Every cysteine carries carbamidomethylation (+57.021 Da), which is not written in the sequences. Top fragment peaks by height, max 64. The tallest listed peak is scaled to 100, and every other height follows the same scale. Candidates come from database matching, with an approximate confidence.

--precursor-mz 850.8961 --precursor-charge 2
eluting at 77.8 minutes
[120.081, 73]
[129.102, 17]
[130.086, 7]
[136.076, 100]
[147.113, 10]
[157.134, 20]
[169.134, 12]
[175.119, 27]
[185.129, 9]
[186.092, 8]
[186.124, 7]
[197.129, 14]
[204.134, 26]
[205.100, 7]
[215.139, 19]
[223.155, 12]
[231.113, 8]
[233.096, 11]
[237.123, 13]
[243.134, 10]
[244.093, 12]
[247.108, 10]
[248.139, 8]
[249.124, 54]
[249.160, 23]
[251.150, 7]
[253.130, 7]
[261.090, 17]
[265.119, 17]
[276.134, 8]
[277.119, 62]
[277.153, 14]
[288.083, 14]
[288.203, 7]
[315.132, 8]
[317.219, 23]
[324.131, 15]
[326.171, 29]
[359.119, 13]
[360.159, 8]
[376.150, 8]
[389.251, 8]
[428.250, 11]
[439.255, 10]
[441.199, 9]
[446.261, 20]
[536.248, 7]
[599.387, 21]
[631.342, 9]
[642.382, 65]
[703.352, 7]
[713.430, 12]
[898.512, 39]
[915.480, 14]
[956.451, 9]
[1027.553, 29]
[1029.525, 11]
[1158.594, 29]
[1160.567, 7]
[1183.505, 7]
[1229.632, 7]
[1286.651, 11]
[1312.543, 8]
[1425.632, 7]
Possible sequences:
* FEYTMNGTDPVELGK [99%]
Modified residues: none
Elemental formula: C75H113N17O26S
Monoisotopic mass: 1699.7763 Da
Explained intensity: 59%
Bond coverage: 9 of 14
Taxon: Staphylococcus aureus
Measured neutral mass: 1699.778 Da
Residues whose order the peaks leave open: F1-E2, Y3-T4, G7-D9, P10-V11
Fragment assignments: 136.076 (imm. Y), 120.081 (imm. F), 642.382 (y6), 277.119 (b2), 249.124 (a2), 326.171 (int PVE), 204.134 (y2), 317.219 (y3), 446.261 (y4), 215.139 (int EL-CO), 265.119 (int YT), 129.102 (y1-H2O), 197.129 (int PV), 915.480 (y9), 237.123 (int YT-CO), 169.134 (int PV-CO), 233.096 (int TM), 1029.525 (y10), 428.250 (y4-H2O), 243.134 (int EL), 147.113 (y1), 439.255 (int PVEL), 247.108 (int YT-H2O), 441.199 (int DPVE), 1160.567 (y11), 130.086 (y1-NH3), 205.100 (int TM-CO), 186.124 (y2-H2O)

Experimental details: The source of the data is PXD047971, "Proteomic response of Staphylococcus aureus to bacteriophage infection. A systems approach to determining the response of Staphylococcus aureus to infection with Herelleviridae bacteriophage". The sample was taken from Staphylococcus aureus. The sample: strain: SA191REV (sequence type 239); material: cells; medium: LB. Proteins were subjected to digestion with trypsin. Mass spectrometer used: Q Exactive HF.